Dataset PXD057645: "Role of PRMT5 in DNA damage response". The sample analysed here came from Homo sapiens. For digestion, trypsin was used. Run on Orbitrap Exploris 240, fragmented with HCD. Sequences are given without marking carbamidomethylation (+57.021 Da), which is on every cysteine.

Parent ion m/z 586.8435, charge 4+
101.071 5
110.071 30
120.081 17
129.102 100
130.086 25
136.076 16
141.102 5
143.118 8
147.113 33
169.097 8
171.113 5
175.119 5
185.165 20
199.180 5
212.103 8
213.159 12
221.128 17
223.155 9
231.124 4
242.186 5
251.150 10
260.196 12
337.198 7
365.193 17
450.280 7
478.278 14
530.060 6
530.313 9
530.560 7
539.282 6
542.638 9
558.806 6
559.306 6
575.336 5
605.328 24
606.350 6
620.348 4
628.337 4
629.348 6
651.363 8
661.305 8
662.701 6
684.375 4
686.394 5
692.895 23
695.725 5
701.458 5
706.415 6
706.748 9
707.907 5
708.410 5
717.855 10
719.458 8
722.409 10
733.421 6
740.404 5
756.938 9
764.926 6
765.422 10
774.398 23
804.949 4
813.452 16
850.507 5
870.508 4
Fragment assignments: 101.07 a2, 110.07 imm. H, 120.08 imm. F, 129.10 y1-H2O, 130.09 y1-NH3, 147.11 y1, 242.19 y2-H2O, 260.20 y2, 337.20 a4, 365.19 b4, 450.28 a5, 478.28 b5, 530.06 y18^4, 530.31 y18^4 M+1, 530.56 y18^4 M+2, 542.64 y14^3, 558.81 y9^2, 559.31 y9^2 M+1, 575.34 y5, 651.36 y11^2, 662.70 b18^3, 695.73 b19^3, 706.42 y18^3, 706.75 y18^3 M+1, 707.91 y12^2, 708.41 y12^2 M+1, 719.46 b7, 722.41 y6, 733.42 b20^3, 764.93 y13^2, 765.42 y13^2 M+1, 813.45 y14^2, 850.51 y7
Proposed sequence: AGVHIKLPNLGKHEKFSEVLK
Match probability: 99%
Calculated monoisotopic mass: 2343.3427 Da
Precursor mass error: +0.9 ppm
Explained intensity: 60%
Bond coverage: 14 of 20
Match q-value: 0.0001
Protein: Creatine kinase B-type (CKB, P12277)
Protein positions: 293-313
Observed mass: 2343.345 Da
Residues the ladder does not order: A1-V3, K6-L7, G11-K12, H13-E14, S17-E18